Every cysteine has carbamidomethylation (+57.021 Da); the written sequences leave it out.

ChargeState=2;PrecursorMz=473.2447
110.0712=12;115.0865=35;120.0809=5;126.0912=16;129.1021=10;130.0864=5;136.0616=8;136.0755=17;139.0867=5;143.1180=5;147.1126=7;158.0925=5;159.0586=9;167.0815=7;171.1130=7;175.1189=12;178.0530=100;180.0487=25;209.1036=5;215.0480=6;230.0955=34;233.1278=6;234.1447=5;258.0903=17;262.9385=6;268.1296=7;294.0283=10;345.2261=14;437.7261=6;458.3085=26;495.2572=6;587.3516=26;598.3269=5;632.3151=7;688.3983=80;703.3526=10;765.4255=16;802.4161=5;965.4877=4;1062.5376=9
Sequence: (+26)-ACTELGIR, 0.85
Calculated mass: 944.4750 Da
Error: -0.1 ppm
Intensity explained: 36%
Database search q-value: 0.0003
Protein's organism: Homo sapiens
Precursor neutral mass: 944.475 Da
Order taken from the database: A1-C2, G6-I7
Matched peaks:
y1-NH3: 158.09
y1: 175.12
a2: 230.10
b2: 258.09
y3: 345.23
y4: 458.31
y5: 587.35
y6: 688.40

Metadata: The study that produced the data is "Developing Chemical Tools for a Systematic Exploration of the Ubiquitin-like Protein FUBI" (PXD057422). The biological material was derived from Homo sapiens. Conditions of this sample: strain: HEK293T; material: cell lysate pulldown; extract: neutravidin affinity pulldown. The digesting enzyme was trypsin. Note that the instrument was Orbitrap Exploris 480. Fragment m/z values are singly charged equivalents where a charge could be assigned, and as recorded otherwise.